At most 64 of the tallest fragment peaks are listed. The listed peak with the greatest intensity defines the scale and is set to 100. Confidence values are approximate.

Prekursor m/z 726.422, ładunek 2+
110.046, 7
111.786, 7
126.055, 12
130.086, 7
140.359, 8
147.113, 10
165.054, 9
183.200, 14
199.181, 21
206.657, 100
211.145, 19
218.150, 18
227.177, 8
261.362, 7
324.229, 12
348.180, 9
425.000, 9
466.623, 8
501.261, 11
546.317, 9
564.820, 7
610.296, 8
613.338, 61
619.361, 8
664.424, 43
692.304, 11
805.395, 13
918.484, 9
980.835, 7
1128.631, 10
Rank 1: LIPPLIISEEEAK (prob. 99%)
Theoretical neutral mass: 1450.8283 Da; Intensity explained: 39%; Bonds covered: 7 of 12; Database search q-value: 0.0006; Measured neutral mass: 1450.829 Da
Interpreted peaks: 613.338 = y_11^2, 199.181 = a_2, 218.150 = y_2, 805.395 = y_7, 324.229 = b_3, 692.304 = y_6, 147.113 = y_1, 1128.631 = y_10, 918.484 = y_8, 227.177 = b_2, 564.820 = y_10^2, 130.086 = y_1-NH3

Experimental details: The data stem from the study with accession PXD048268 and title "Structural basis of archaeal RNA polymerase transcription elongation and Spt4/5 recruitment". The origin of the sample is Pyrococcus furiosus. Digestion: trypsin. Acquisition was done on Q Exactive HF.